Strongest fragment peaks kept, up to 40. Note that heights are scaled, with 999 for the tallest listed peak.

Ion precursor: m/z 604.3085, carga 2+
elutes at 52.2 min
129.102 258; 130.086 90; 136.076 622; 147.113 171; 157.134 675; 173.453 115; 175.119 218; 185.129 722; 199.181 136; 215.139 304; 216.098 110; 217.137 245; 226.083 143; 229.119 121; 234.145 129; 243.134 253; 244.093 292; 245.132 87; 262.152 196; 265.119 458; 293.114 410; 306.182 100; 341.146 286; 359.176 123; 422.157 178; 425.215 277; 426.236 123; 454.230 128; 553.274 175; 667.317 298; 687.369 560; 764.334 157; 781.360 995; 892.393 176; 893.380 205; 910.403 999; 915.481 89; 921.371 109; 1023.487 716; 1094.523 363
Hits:
- LALENNQYSR (confident)
Monoisotopic mass: 1206.5993 Da | Explained intensity: 67% | Bond coverage: 9 of 9 | Protein match: NAD dependent epimerase/dehydratase family protein (HMPREF0397_1015, D5RCT0) | Residues the ladder does not order: none
Matched peaks:
129.102 258 = ?; 130.086 90 = ?; 136.076 622 = immonium Y; 147.113 171 = ?; 157.134 675 = a2; 173.453 115 = ?; 175.119 218 = y1; 185.129 722 = b2; 199.181 136 = ?; 215.139 304 = LE-CO internal; 216.098 110 = EN-CO internal; 217.137 245 = ?; 226.083 143 = EN-H2O internal; 229.119 121 = ?; 234.145 129 = ?; 243.134 253 = LE internal; 244.093 292 = EN internal; 245.132 87 = ?; 262.152 196 = y2; 265.119 458 = ?; 293.114 410 = ?; 306.182 100 = ?; 341.146 286 = ?; 359.176 123 = ?; 422.157 178 = ?; 425.215 277 = y3; 426.236 123 = ?; 454.230 128 = ?; 553.274 175 = y4; 667.317 298 = y5; 687.369 560 = ?; 764.334 157 = y6-NH3; 781.360 995 = y6; 892.393 176 = y7-H2O; 893.380 205 = y7-NH3; 910.403 999 = y7; 915.481 89 = ?; 921.371 109 = ?; 1023.487 716 = y8; 1094.523 363 = y9

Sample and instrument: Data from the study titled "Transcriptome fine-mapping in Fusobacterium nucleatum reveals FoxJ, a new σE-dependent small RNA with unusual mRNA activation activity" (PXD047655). The sample material stems from Fusobacterium nucleatum subsp. nucleatum ATCC 23726. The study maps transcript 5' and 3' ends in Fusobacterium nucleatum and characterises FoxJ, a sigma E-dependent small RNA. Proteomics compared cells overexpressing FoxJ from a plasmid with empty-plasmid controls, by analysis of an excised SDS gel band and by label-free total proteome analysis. Conditions of this sample: strain: ATCC 23726; material: cells; genome: NZ_CP028109.1. The peptides result from digestion with trypsin. How were the spectra acquired? On Orbitrap Fusion, using HCD.